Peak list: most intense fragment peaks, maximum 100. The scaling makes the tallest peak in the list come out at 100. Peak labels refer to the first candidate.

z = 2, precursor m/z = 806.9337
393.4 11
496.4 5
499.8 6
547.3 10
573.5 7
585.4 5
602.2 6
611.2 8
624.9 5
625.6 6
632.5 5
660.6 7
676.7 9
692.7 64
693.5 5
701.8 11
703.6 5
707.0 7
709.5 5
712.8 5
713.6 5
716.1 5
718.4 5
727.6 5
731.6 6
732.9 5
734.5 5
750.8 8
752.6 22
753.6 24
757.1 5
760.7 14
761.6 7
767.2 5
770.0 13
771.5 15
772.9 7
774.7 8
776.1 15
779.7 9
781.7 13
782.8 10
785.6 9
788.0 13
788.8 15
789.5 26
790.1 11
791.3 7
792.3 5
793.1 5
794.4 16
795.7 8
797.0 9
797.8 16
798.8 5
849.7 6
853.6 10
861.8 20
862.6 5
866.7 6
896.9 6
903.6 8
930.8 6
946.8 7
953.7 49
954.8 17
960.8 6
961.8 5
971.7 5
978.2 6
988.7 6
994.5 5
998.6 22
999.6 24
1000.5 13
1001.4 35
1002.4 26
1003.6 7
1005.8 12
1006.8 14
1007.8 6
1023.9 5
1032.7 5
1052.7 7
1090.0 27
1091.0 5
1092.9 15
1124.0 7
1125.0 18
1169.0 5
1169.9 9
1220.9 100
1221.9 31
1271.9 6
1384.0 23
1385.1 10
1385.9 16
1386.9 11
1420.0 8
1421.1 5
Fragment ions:
b3: 393.4
y12 2+: 611.2
y13 2+: 692.7
y7: 703.6
b6-H2O: 734.5
b6: 752.6
y8: 760.7
y8 isotope: 761.6
b7: 853.6
y9: 861.8
y9 isotope: 862.6
y10: 960.8
y11: 1124.0
y12: 1220.9
y12 isotope: 1221.9
y13: 1384.0
y13 isotope: 1385.1
Likeliest peptide: TQYPYVTGSSVLGIK, probability 99%
Mods: none; Chemical formula: C74H117N17O23; Calculated monoisotopic mass: 1611.8508 Da; Mass error: +1.3 ppm; Bonds covered: 7 of 14; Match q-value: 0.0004; Measured neutral mass: 1611.853 Da; Residues whose order the peaks leave open: T1-Q2, S9-K15

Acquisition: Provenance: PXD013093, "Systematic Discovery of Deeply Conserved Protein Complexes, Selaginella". Sample source (organism): Selaginella moellendorffii. The sample: run type: fraction series; material: green tissue; extract: native protein extract, size exclusion chromatography; fraction: SEC fraction 03. For digestion, trypsin was used. The measurements were made on Orbitrap Fusion Lumos. Fragments were measured at unit resolution, so match them within 0.5 m/z.